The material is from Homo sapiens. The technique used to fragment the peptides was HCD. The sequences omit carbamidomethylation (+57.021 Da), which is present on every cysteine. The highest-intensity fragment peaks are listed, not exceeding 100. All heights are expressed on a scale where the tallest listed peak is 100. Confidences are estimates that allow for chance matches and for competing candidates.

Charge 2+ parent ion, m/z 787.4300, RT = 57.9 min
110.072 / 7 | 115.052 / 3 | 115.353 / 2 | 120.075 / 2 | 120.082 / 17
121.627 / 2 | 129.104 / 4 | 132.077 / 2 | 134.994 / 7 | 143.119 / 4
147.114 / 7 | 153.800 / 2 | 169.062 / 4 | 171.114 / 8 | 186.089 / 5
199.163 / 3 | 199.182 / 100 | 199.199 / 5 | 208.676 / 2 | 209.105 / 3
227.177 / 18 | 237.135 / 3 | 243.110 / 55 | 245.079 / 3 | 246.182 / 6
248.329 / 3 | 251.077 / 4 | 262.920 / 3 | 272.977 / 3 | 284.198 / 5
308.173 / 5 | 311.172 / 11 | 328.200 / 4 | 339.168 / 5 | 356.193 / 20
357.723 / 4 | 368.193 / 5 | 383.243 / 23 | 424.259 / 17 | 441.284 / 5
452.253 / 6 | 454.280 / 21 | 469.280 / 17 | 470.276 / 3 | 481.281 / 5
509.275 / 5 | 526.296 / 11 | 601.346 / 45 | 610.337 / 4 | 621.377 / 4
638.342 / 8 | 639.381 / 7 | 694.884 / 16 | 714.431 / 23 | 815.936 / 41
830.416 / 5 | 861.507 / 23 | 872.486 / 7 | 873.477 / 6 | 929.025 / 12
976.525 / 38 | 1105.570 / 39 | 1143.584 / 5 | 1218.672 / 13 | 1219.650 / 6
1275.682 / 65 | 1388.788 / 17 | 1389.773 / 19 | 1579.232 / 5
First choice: GQLGLEDFIFAHVK (0.50) / GQIGLEDFIFAHVK (0.50)
Precursor neutral mass: 1572.845 Da
Assigned peaks (top candidate): y11 = 1275.682 | y5 = 601.346 | y9 = 1105.570 | y8 = 976.525 | y7 = 861.507 | y3 = 383.243 | y6 = 714.431 | y4 = 454.280 | b4 = 356.193 | b5 = 469.280 | F immonium = 120.082 | y12²⁺ = 694.884 | y10 = 1218.672 | LG internal = 171.114 | y11²⁺ = 638.342 | H immonium = 110.072 | y1 = 147.114 | b5-NH3 = 452.253 | y2 = 246.182 | b2 = 186.089 | LGL internal = 284.198 | a5 = 441.284 | b4-NH3 = 339.168 | AHV internal = 308.173 | LG-CO internal = 143.119 | y1-H2O = 129.104 | a4 = 328.200 | b2-NH3 = 169.062 | HV internal = 237.135 | AH internal = 209.105 | ED internal = 245.079